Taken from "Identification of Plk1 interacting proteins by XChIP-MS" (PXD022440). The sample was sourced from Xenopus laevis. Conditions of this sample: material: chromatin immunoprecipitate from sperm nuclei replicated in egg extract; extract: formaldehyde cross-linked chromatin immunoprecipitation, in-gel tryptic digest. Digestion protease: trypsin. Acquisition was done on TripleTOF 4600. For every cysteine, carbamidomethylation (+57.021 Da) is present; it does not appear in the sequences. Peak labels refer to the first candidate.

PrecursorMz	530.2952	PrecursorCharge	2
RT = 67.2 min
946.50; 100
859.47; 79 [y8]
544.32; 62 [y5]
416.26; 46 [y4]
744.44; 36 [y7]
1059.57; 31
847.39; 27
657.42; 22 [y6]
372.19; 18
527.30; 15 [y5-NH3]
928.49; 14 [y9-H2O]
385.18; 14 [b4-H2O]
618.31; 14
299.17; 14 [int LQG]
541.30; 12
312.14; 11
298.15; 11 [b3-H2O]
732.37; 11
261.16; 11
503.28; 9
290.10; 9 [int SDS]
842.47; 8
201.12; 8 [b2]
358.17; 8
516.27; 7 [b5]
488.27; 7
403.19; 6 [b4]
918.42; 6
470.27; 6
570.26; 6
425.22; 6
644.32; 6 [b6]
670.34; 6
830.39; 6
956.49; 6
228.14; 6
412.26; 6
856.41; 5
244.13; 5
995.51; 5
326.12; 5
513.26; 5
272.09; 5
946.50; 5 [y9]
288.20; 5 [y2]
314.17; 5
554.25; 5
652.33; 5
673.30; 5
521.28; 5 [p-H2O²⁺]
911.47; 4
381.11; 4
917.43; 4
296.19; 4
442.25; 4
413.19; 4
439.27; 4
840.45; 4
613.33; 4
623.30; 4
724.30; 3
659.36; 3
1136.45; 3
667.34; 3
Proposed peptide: LSDSLQGALR
Certainty: very strong, 99%
Calculated mass: 1058.5720 Da
Error: +3.6 ppm
Cleavages seen: 7 of 9